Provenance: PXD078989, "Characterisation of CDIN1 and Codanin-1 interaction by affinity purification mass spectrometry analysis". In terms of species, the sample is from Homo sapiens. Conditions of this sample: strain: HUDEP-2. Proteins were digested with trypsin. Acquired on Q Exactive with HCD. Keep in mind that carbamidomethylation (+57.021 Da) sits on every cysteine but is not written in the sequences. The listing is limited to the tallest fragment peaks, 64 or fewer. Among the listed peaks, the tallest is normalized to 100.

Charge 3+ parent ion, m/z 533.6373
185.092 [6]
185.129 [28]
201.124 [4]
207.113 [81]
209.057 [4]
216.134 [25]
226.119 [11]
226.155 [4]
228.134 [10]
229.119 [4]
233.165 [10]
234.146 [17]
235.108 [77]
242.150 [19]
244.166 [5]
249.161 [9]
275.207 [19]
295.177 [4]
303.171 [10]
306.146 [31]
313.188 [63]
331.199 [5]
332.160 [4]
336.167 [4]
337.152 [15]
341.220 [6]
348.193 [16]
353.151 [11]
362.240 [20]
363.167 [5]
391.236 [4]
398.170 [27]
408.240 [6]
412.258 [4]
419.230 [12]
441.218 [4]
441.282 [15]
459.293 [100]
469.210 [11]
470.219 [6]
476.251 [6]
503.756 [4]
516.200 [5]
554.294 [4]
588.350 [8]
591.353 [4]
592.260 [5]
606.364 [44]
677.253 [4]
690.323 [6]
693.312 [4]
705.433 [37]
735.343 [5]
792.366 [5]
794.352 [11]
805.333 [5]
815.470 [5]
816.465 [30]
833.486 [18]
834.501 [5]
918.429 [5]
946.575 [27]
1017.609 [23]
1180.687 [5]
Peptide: AIYAYALQVFPSKK - near certain, 99%
PTMs: none
Molecular formula: C78H119N17O19
Theoretical neutral mass: 1597.8868 Da
Precursor mass error: +2.0 ppm
Share of listed intensity explained: 79%
Bond coverage: 11 of 13
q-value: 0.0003
Source protein: Pre-mRNA-processing factor 6 (PRPF6, O94906)
Residues: 561-574
Taxon: Homo sapiens
Observed mass: 1597.890 Da
Residues the ladder does not order: A1-I2
Ions assigned:
185.092 [6] <internal-PS>
185.129 [28] <b2>
201.124 [4] <unassigned>
207.113 [81] <internal-YA-CO>
209.057 [4] <unassigned>
216.134 [25] <internal-SK>
226.119 [11] <unassigned>
226.155 [4] <unassigned>
228.134 [10] <internal-QV>
229.119 [4] <unassigned>
233.165 [10] <unassigned>
234.146 [17] <unassigned>
235.108 [77] <internal-YA>
242.150 [19] <internal-LQ>
244.166 [5] <unassigned>
249.161 [9] <unassigned>
275.207 [19] <y2>
295.177 [4] <unassigned>
303.171 [10] <unassigned>
306.146 [31] <internal-AYA>
313.188 [63] <internal-ALQ>
331.199 [5] <unassigned>
332.160 [4] <internal-FPS>
336.167 [4] <unassigned>
337.152 [15] <unassigned>
341.220 [6] <internal-LQV>
348.193 [16] <b3>
353.151 [11] <unassigned>
362.240 [20] <y3>
363.167 [5] <unassigned>
391.236 [4] <a4>
398.170 [27] <internal-YAY>
408.240 [6] <y7-H2O^2>
412.258 [4] <internal-ALQV>
419.230 [12] <b4>
441.218 [4] <unassigned>
441.282 [15] <y4-H2O>
459.293 [100] <y4>
469.210 [11] <internal-YAYA>
470.219 [6] <unassigned>
476.251 [6] <internal-YALQ>
503.756 [4] <unassigned>
516.200 [5] <unassigned>
554.294 [4] <unassigned>
588.350 [8] <y5-H2O>
591.353 [4] <unassigned>
592.260 [5] <unassigned>
606.364 [44] <y5>
677.253 [4] <unassigned>
690.323 [6] <unassigned>
693.312 [4] <unassigned>
705.433 [37] <y6>
735.343 [5] <unassigned>
792.366 [5] <unassigned>
794.352 [11] <unassigned>
805.333 [5] <unassigned>
815.470 [5] <y7-H2O>
816.465 [30] <y7-NH3>
833.486 [18] <y7>
834.501 [5] <unassigned>
918.429 [5] <unassigned>
946.575 [27] <y8>
1017.609 [23] <y9>
1180.687 [5] <y10>